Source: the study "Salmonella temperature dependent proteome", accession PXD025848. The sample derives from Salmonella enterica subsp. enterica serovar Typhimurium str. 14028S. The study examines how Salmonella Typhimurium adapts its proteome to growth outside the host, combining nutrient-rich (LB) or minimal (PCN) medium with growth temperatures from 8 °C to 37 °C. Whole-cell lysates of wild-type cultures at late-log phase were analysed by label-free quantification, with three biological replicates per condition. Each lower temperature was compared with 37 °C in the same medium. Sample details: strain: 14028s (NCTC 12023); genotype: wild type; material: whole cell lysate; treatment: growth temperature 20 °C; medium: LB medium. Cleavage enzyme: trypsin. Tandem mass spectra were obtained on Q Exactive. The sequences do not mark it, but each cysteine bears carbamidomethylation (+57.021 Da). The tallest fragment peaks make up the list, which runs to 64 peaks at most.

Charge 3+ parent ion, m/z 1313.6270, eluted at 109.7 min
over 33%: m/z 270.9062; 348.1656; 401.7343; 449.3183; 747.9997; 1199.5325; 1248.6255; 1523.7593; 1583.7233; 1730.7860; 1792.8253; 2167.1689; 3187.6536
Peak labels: b11 (1199.5325) | y11 (1248.6255) | b14 (1583.7233) | b15 (1730.7860)
Peptide matches: {"(pyro)-QITDGRSNNTEPTWFPDSQTLAFTSDQAGRPQVYK": "60%"}